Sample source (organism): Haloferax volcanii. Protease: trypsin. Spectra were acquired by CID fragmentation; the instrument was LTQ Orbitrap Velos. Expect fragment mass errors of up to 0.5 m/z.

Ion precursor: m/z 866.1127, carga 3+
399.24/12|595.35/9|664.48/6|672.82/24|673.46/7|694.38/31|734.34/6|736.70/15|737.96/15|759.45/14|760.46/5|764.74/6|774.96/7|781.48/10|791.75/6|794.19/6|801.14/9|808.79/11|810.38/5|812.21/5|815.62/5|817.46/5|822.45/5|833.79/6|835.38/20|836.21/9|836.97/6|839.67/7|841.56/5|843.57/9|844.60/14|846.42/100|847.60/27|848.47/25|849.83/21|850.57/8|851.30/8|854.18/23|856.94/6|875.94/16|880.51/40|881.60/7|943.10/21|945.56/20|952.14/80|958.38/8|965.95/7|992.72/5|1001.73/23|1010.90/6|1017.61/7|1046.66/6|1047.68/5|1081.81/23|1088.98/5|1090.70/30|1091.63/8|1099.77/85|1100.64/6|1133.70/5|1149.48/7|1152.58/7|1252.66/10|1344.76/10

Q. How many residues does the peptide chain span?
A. A total of 24 residues.

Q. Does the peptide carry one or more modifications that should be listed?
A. No reportable modification.

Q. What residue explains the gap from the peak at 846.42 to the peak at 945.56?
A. Spacing 99.14 -> valine (V), residue mass 99.07.

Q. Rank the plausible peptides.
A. VAEVPVVWEDQPNSTVSPVDTTVK
ID confidence: firm
Runners-up: -

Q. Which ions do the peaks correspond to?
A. 846.42 y8, 1099.77 y20++, 952.14 y17++, 880.51 b8, 694.38 b7, 1090.70 y20-H2O++, 847.60 y8 isotope, 672.82 y13++, 1001.73 y18++, 943.10 y17-H2O++, 945.56 y9, 875.94 b16++, 759.45 y7, 399.24 b4, 1252.66 b11, 1344.76 y13, 595.35 b6, 1017.61 b19++, 881.60 b8 isotope, 1046.66 y10, 1047.68 y10 isotope, 1133.70 y11, 760.46 y7 isotope, 817.46 b15-H2O++

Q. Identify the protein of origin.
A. Glycosyltransferase (FQA18_07530, A0A558GBY0), residues 194 to 217.

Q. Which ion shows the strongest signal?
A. The signal at m/z 846.42 corresponds to y8, namely the last 8 residues (SPVDTTVK), charge 1+.

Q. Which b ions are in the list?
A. b4, b6, b7, b8, b11, b16 and b19.

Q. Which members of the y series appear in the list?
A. y7, y8, y9, y10, y11, y13, y17, y18 and y20.